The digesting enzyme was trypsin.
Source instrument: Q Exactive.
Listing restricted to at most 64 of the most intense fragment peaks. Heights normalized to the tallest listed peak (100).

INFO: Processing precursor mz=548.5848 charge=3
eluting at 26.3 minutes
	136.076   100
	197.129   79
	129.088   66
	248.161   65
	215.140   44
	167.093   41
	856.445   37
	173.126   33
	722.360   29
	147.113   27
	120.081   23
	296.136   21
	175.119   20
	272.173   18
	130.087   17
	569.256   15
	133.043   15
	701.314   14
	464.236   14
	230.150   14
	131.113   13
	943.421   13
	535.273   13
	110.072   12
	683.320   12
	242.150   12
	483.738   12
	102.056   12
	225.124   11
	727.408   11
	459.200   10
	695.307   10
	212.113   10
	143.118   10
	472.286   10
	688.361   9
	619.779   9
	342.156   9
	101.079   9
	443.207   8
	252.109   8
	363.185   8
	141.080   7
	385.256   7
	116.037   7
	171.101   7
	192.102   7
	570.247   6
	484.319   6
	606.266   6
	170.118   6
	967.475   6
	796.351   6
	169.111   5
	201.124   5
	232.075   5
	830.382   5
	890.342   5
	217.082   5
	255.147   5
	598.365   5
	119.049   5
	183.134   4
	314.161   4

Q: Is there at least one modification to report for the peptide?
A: Yes. Present: carbamidomethylation on H5 and carbamidomethylation on C8.

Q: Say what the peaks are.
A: 147.113 y1 +K, 248.161 y2 +T, 363.185 y3 +D, 464.236 y4 +T, 535.273 y5 +A, 695.307 y6 +C[Carbamidomethyl], 796.351 y7 +T, 943.421 y8 +F, 569.256 y9++ +H[Carbamidomethyl], 619.779 y10++ +T, 130.087 y1-NH3, 230.150 y2-H2O, 225.124 b2-H2O, 683.320 b5-H2O, 830.382 b6-H2O, 102.056 a1, 215.140 a2, 217.082 int(TD), 232.075 int(C[Carbamidomethyl]A), 296.136 int(TH[Carbamidomethyl]), 314.161 int(H[Carbamidomethyl]F-CO), 342.156 int(H[Carbamidomethyl]F), 443.207 int(TH[Carbamidomethyl]F), 459.200 int(YTH[Carbamidomethyl]), 606.266 int(YTH[Carbamidomethyl]F), 110.072 immonium H, 120.081 immonium F, 133.043 immonium C(cam), 136.076 immonium Y

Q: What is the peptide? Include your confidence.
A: EIYTH[Carbamidomethyl]FTC[Carbamidomethyl]ATDTK, probable

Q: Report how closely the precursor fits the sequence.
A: The theoretical m/z is 548.5839, which gives an error of +1.7 ppm.

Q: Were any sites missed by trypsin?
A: Count: 0.